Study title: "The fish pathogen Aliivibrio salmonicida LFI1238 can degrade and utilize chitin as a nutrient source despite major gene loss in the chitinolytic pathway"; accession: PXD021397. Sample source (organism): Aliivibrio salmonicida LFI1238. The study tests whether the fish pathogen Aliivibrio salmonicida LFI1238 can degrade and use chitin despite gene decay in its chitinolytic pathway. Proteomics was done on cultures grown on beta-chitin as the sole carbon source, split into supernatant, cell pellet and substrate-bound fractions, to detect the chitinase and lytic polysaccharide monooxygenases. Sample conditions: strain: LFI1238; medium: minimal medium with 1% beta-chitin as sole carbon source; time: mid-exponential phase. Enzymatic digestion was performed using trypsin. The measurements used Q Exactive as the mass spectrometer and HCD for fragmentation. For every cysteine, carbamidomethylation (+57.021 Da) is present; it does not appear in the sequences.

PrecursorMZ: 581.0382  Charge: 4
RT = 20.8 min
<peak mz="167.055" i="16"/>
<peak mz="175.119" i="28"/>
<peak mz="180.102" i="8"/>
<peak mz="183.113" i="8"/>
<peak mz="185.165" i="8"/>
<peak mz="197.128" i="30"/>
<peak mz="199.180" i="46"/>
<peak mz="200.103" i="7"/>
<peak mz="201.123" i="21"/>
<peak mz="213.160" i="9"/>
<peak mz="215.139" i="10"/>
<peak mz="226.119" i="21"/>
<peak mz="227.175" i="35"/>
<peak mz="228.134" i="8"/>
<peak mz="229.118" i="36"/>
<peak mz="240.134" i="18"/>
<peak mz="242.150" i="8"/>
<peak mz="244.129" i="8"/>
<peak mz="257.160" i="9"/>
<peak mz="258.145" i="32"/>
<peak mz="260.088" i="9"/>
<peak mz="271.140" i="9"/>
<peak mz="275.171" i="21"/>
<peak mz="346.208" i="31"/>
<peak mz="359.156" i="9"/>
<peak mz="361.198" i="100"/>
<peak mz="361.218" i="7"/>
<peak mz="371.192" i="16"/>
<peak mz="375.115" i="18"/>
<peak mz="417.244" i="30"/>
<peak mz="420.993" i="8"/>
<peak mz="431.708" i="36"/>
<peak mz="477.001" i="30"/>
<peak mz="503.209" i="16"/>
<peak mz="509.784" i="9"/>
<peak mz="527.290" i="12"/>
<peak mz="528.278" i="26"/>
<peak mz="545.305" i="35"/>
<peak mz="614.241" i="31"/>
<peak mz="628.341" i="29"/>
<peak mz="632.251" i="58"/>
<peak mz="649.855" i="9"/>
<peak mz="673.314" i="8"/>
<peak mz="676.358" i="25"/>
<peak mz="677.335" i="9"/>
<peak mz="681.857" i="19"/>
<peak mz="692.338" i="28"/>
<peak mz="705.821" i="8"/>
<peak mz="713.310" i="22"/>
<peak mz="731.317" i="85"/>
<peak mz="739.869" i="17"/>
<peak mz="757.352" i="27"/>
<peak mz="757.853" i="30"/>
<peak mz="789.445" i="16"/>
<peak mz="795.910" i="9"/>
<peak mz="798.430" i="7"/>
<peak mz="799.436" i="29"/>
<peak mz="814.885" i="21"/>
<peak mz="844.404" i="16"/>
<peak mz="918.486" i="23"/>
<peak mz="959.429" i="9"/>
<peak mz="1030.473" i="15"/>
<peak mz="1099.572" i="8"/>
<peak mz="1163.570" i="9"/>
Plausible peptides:
* SGDDKEVIDAKTQELM(+15.99)QAAQK	0.99
Modifications: oxidation on M16; Elemental formula: C95H161N27O38S; Monoisotopic mass: 2320.1217 Da; Precursor mass error: +0.9 ppm; Protein match: Chaperone protein DnaK (dnaK, B6EKA1); Precursor neutral mass: 2320.124 Da; Order taken from the database: S1-D3, T12-L15, Q20-K21
Ion assignments:
731.317  b7
632.251  b6
545.305  y5
258.145  y2-NH3
346.208  y3
614.241  b6-H2O
417.244  y4
628.341  y6-CH4SO
692.338  y6
528.278  y5-NH3
713.310  b7-H2O
275.171  y2
681.857  y12 2+
375.115  b4
371.192  QEL internal
844.404  b8
503.209  b5
1030.473  b10
795.910  y14 2+
359.156  DDK internal
271.140  QAA internal
260.088  b3
649.855  y12-CH4SO 2+
257.160  y2-H2O
959.429  b9
1163.570  y10
1099.572  y10-CH4SO